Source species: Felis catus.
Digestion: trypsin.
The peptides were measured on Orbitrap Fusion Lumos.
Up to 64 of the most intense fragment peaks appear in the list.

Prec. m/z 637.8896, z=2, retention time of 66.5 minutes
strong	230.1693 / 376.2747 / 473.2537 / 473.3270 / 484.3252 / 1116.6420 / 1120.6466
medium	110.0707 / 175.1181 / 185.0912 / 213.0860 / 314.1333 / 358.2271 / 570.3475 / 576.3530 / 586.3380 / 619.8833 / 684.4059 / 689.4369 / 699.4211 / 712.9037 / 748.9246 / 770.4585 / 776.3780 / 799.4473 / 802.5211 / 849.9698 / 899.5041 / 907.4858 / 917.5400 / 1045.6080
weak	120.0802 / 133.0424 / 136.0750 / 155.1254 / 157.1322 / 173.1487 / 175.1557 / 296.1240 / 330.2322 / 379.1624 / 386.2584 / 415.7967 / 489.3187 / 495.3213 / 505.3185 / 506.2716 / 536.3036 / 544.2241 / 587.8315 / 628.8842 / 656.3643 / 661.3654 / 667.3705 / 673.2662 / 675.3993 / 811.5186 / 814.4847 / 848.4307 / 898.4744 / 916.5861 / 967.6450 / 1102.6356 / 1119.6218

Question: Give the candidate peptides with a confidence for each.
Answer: (tmt)-QDILAEK(tmt) (confidence 0.99)

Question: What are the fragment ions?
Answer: 230.1693: tag ion; 330.2322: a(1); 358.2271: b(1); 376.2747: y(1); 473.2537: b(2); 505.3185: y(2); 576.3530: y(3); 586.3380: b(3); 628.8842: p-H2O++; 689.4369: y(4); 699.4211: b(4); 770.4585: b(5); 802.5211: y(5); 899.5041: b(6); 917.5400: y(6)

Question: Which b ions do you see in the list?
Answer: b1, b2, b3, b4, b5 and b6.

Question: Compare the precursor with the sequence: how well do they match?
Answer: Calculated m/z 637.8896 implies an error of -0.1 ppm.

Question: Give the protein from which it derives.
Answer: Zinc finger protein 114 (ZNF114, A0ABI7Y0K6), residues 91 to 97.